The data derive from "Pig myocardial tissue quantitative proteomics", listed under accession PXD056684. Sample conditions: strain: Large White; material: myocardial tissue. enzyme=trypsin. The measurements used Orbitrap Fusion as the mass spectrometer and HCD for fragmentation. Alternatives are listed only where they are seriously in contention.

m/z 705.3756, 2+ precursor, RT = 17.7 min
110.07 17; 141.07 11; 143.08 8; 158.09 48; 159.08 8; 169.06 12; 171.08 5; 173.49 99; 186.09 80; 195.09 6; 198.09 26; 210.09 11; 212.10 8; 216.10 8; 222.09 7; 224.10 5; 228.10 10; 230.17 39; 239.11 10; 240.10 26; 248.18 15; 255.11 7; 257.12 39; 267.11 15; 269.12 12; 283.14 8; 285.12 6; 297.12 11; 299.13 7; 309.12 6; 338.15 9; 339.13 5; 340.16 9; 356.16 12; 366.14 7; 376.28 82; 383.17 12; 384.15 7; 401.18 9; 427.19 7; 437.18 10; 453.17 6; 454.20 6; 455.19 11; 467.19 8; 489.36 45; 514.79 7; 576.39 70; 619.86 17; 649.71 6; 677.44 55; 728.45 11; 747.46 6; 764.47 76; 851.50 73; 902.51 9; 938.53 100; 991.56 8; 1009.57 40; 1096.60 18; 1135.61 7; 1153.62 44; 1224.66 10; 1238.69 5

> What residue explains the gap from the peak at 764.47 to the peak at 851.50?
The spacing comes out at 87.03. That corresponds to serine (S), residue mass 87.03.

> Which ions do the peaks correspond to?
376.28 = y1 +K(+229.16) | 489.36 = y2 +L | 576.39 = y3 +S | 677.44 = y4 +T | 764.47 = y5 +S | 851.50 = y6 +S | 938.53 = y7 +S | 1009.57 = y8 +A | 1096.60 = y9 +S | 1153.62 = y10 +G | 1224.66 = y11 +A | 186.09 = b2 +NA | 257.12 = b3 +A | 401.18 = b5 +GS | 991.56 = y8-H2O | 1135.61 = y10-H2O | 169.06 = b2-NH3 | 239.11 = b3-H2O | 240.10 = b3-NH3 | 297.12 = b4-NH3 | 383.17 = b5-H2O | 384.15 = b5-NH3 | 454.20 = b6-H2O | 455.19 = b6-NH3 | 158.09 = a2 | 141.07 = int(SA-H2O) | 143.08 = int(AA) | 159.08 = int(SA) | 198.09 = int(AGS-H2O) | 216.10 = int(AGS) | 230.17 = intact tag

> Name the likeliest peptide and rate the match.
NAAGSASSSTSLK(+229.16) [99%]

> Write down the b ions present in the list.
b2, b3 and b5.

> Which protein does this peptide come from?
Titin (A0A480SN35), residues 2849 to 2861; number of other genes with the same peptide: 1.